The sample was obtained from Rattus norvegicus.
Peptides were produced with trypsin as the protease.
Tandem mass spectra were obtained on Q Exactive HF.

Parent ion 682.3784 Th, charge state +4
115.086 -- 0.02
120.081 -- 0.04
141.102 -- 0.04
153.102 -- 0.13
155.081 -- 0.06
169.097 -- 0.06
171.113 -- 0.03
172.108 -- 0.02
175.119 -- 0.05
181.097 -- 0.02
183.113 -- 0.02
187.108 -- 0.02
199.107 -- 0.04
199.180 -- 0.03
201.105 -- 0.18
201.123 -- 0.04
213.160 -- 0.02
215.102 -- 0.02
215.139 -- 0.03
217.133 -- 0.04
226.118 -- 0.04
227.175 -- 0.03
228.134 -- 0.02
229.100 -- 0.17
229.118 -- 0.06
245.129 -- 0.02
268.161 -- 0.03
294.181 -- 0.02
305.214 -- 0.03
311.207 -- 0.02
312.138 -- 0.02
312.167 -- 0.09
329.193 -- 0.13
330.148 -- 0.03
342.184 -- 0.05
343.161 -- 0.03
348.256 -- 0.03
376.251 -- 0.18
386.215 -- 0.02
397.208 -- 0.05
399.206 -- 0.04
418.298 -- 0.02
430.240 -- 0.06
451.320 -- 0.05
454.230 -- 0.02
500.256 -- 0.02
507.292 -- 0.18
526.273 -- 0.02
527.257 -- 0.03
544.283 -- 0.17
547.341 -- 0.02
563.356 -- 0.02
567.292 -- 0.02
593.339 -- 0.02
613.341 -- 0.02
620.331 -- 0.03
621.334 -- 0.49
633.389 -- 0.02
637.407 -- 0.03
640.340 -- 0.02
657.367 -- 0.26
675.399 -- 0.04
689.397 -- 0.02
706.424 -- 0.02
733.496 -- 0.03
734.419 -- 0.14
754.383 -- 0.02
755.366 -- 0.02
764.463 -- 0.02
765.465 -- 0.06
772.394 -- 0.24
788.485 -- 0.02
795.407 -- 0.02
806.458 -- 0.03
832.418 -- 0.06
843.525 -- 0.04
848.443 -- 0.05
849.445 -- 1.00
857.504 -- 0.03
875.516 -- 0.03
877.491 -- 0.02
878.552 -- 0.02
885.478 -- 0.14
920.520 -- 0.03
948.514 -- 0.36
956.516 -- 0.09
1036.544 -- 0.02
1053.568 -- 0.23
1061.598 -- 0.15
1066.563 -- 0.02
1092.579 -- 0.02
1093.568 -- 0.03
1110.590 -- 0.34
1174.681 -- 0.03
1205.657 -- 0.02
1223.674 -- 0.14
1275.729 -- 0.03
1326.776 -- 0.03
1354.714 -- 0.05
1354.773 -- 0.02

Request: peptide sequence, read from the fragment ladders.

The precursor's neutral mass is 2725.484 Da, given m/z 682.3784 and charge 4+.

The y ladder begins at 19.018 (water plus a proton) and is read from the C-terminus:
y1 175.119: +156.101 = R
y3 329.193: +154.074 = a gap (could be G + P, in either order)
y4 430.240: +101.047 = T
y5 544.283: +114.043 = N
y6 657.367: +113.084 = L/I
y7 772.394: +115.027 = D
y8 885.478: +113.084 = L/I
y9 956.516: +71.038 = A
y10 1053.568: +97.052 = P
y11 1110.590: +57.022 = G
y12 1223.674: +113.084 = L/I
y13 1354.714: +131.040 = M
The whole peptide (MH+) lies 1371.78 above the last y ion, matching a gap, left open

b ladder (N-terminus first), start = proton (1.007):
b1 376.251: +375.244 = A with the terminal +304.21
b2 507.292: +131.041 = M
b3 621.334: +114.042 = N
b4 734.419: +113.085 = L/I
b5 849.445: +115.026 = D
b6 948.514: +99.069 = V
b7 1061.598: +113.084 = L/I
b8 1174.681: +113.083 = L/I
b9 1275.729: +101.048 = T

From b 1275.729, y 1354.714 and the neutral mass: 97.06 = P

What the steps support is [TMTpro]-AMNLDVLLTPMLGPALDLNT(154.074 Da)R; they leave the rest open. Read L as L or I.

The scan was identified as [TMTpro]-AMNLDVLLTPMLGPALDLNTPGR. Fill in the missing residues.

154.074 = PG (calculated 154.074)
Total: 2725.483 Da calculated, 2725.484 Da from the precursor.

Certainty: 99%
Labelled peaks: b5 at 849.445, b3 at 621.334, b6 at 948.514, y11 at 1110.590, y6 at 657.367, y7 at 772.394, y10 at 1053.568, PM-CO internal at 201.105, b1 at 376.251, b2 at 507.292, PM internal at 229.100, y5 at 544.283, b7 at 1061.598, y12 at 1223.674, b4 at 734.419, y8 at 885.478, y3 at 329.193, y3-NH3 at 312.167, y9 at 956.516, y4 at 430.240, b5-NH3 at 832.418, PA internal at 169.097, LD internal at 229.118, GP internal at 155.081, PML internal at 342.184, y1 at 175.119, PALD internal at 397.208, y13 at 1354.714, PA-CO internal at 141.102, GPA internal at 226.118, PMLG internal at 399.206, LD-CO internal at 201.123, TP internal at 199.107, LL-CO internal at 199.180, y11-NH3 at 1093.568, a1 at 348.256, LT internal at 215.139, y5-NH3 at 527.257, TPM internal at 330.148, LG internal at 171.113, b8 at 1174.681, tag ion at 305.214, LL internal at 227.175, b9 at 1275.729, a6 at 920.520, NLD internal at 343.161, NL internal at 228.134, y11-H2O at 1092.579, a3 at 593.339, TPM-H2O internal at 312.138, DV-CO internal at 187.108, y7-NH3 at 755.366, y12-H2O at 1205.657, b10-H2O at 1354.773, a4 at 706.424, DV internal at 215.102, VL internal at 213.160, y7-H2O at 754.383, TP-H2O internal at 181.097, y6-NH3 at 640.340, PMLGPA internal at 567.292, y10-NH3 at 1036.544, y5-H2O at 526.273